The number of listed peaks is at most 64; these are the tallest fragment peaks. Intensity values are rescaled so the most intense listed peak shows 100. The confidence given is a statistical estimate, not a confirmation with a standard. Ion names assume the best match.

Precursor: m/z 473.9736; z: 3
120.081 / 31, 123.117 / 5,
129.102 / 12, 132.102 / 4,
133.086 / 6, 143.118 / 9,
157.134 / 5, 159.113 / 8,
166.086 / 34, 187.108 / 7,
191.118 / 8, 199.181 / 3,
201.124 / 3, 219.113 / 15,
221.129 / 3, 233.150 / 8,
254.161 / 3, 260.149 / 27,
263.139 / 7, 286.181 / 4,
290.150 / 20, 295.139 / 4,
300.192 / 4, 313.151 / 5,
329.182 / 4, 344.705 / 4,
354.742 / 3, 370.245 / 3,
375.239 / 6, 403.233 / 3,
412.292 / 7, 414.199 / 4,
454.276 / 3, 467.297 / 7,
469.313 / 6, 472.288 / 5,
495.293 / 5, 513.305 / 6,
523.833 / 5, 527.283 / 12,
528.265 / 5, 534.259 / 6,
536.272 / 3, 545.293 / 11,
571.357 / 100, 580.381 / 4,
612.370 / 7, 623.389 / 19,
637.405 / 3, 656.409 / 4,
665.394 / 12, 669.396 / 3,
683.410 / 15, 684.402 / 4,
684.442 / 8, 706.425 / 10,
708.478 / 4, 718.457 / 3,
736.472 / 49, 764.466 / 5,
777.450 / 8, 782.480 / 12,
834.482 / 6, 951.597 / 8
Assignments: 571.357 y5, 286.181 y5^2, 684.442 y6, 951.597 y9, 469.313 b5, 623.389 b7, 736.472 b8, 187.108 y2-H2O, 300.192 y3-H2O, 467.297 y9-H2O^2, 718.457 b8-H2O, 129.102 a2, 708.478 a8, 370.245 internal GLKA, 454.276 internal PRIS
Candidate peptides:
- VGLKAPGIIPRISV, good, 90%
Chemical formula: C66H118N18O16; Calculated monoisotopic mass: 1418.8973 Da; Precursor mass error: +1.2 ppm; Intensity explained: 38%; Backbone bonds with an ion: 4 of 13; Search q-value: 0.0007; From protein: ATP synthase F(1) complex subunit alpha, mitochondrial (ATP5F1A, P25705); Position in protein: 172-185

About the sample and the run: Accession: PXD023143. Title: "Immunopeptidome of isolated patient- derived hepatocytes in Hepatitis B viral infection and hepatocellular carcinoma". The sample under study is from Homo sapiens. Experimental condition: extract: HLA-I bound peptides (immunoprecipitation). Digestion enzyme: none used. Acquired on Orbitrap Fusion Lumos with HCD.